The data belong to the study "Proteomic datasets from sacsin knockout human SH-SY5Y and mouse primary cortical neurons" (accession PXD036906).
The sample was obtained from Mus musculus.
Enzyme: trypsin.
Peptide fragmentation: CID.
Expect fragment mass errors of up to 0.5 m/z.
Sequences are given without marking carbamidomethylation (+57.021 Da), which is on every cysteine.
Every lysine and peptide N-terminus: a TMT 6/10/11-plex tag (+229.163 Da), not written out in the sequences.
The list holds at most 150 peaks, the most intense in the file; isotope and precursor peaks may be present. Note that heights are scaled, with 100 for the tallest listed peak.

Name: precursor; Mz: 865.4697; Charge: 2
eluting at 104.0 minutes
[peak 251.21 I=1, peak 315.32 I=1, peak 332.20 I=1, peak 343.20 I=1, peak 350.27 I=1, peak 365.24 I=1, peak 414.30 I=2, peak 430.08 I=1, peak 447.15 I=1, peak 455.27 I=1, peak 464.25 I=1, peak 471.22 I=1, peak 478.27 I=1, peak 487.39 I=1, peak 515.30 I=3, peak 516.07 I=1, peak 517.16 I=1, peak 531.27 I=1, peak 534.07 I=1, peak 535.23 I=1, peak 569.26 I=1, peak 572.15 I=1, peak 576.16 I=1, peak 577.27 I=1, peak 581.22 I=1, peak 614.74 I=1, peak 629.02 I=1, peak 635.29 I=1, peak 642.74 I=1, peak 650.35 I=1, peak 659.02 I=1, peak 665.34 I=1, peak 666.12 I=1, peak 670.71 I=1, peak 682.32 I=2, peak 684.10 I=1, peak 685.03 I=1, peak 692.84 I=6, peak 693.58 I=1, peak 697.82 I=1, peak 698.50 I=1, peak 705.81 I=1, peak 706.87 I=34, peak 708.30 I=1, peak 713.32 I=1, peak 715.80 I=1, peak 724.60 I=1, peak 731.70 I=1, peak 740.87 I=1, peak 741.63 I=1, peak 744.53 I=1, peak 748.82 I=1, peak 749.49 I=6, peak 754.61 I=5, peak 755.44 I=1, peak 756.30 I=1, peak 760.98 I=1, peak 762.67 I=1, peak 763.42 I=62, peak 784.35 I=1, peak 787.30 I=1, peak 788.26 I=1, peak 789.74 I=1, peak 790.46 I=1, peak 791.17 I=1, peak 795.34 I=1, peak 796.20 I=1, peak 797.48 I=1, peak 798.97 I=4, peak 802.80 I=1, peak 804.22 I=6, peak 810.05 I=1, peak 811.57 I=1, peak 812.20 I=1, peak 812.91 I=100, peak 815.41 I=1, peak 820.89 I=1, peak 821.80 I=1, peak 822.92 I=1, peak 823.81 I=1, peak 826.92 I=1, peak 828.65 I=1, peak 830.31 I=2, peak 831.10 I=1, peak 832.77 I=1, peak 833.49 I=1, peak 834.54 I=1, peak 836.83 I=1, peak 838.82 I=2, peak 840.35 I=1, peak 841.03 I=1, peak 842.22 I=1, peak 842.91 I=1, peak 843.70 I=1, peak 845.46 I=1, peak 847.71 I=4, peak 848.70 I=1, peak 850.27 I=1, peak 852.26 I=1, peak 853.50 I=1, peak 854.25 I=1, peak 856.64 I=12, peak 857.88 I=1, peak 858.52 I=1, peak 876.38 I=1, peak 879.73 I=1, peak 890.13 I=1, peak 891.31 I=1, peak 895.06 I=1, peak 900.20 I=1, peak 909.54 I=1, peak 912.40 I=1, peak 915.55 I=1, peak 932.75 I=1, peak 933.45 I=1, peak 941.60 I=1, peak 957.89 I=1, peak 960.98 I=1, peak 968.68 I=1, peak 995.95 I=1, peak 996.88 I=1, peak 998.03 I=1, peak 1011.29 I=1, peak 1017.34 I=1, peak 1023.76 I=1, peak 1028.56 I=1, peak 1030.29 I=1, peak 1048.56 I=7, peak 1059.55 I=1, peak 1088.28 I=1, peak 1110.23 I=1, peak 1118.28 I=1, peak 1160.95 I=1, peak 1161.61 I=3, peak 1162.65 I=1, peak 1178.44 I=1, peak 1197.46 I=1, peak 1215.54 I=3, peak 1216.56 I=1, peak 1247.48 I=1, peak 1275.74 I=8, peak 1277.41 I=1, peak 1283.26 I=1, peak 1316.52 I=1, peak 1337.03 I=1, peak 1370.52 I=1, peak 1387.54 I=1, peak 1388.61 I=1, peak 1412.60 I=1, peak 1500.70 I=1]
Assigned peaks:
1215.54: y_11
515.30: b_3
1048.56: b_8
1161.61: b_9
1275.74: b_10
706.87: b_11^2
763.42: b_12^2
812.91: b_13^2
856.64: precursor-H2O^2
1162.65: b_9 M+1
1216.56: y_11 M+1
Putative peptide: LATPTYGDLNHLVS (99%)
Modifications: only the fixed ones
Formula: C75[13C]4H125N18[15N]O24
Theoretical neutral mass: 1728.9249 Da
Share of listed intensity explained: 73%
Bond coverage: 7 of 13
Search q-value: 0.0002
Neutral mass: 1728.925 Da
Peptide ends: one end was not made by the enzyme
Stretches of unproven order: L1-T3, P4-D8